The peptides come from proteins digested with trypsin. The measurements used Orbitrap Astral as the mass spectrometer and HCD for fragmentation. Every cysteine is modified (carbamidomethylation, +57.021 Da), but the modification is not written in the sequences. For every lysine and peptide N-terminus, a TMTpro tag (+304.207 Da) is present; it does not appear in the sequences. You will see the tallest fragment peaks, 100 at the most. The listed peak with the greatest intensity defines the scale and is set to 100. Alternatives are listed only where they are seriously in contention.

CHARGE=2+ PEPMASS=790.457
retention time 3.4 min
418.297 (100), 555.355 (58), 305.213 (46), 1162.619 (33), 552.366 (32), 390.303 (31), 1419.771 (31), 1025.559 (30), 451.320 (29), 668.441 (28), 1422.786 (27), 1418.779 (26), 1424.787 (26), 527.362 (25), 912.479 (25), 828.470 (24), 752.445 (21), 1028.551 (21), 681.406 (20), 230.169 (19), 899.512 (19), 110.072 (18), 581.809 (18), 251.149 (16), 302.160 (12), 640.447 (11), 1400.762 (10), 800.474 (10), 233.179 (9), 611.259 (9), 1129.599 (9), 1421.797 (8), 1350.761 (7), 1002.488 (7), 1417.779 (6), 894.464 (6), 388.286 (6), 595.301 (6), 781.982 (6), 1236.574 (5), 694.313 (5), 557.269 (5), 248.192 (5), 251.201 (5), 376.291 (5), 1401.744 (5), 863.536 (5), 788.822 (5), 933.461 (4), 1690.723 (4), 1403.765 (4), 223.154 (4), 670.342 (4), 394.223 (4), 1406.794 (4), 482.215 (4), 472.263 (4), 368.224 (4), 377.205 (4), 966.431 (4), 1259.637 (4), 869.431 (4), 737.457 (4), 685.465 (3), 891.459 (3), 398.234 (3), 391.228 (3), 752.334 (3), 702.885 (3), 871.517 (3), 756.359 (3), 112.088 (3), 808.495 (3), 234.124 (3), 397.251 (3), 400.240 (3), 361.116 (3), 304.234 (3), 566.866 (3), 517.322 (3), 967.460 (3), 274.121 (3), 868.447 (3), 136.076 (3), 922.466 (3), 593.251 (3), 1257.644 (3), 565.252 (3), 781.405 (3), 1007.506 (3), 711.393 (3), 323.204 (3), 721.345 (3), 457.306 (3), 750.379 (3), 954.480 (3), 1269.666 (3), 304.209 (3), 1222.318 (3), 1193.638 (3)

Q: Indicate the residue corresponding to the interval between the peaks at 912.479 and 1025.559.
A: A residue mass of 113.084, that of leucine or isoleucine (L/I), matches the observed gap of 113.080.

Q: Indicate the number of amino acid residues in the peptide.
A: 8 residues.

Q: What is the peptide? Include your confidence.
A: LHLCAETK
P(correct): 99%

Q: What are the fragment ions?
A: 110.072: immonium H | 223.154: internal HL-CO | 251.149: internal HL | 274.121: internal LC | 305.213: whole tag | 361.116: internal CAE | 390.303: a1 | 418.297: b1 | 451.320: y1 | 482.215: internal HLCA | 527.362: a2 | 552.366: y2 | 555.355: b2 | 581.809: y7 2+ | 640.447: a3 | 668.441: b3 | 681.406: y3 | 752.445: y4 | 800.474: a4 | 828.470: b4 | 871.517: a5 | 894.464: y5-H2O | 899.512: b5 | 912.479: y5 | 1025.559: y6 | 1028.551: b6 | 1129.599: b7 | 1162.619: y7

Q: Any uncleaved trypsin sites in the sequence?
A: It has none.

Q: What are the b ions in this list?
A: b1, b2, b3, b4, b5, b6 and b7.